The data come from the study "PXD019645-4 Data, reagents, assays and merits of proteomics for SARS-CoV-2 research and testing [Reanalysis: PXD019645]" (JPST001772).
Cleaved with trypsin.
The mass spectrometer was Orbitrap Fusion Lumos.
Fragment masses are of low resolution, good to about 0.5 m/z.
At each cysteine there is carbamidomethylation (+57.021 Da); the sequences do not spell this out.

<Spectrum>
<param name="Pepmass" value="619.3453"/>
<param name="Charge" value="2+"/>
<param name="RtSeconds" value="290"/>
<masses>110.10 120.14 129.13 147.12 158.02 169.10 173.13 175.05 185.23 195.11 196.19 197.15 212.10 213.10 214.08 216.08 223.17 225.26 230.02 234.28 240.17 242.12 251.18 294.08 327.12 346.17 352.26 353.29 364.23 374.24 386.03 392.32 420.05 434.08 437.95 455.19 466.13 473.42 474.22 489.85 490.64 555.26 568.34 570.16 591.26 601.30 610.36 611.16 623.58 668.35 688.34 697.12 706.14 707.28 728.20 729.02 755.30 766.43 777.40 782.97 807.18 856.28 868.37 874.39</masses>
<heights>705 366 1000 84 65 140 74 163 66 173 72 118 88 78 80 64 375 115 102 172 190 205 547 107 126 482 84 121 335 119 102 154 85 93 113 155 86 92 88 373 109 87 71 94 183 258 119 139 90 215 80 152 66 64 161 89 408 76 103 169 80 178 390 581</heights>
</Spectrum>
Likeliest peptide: KLQLSGHAMPR
Conf.: firm
Theoretical neutral mass: 1236.6761 Da | Precursor mass error: -0.1 ppm | Intensity explained: 25% | Bonds covered: 8 of 10 | Precursor neutral mass: 1236.676 Da
Ion assignments: 110.10 imm. H, 755.30 y7, 868.37 y8, 668.35 y6, 242.12 b2, 175.05 y1, 455.19 a4, 611.16 y5, 570.16 b5, 474.22 y4, 555.26 y10++, 352.26 b3-H2O, 214.08 a2, 158.02 y1-NH3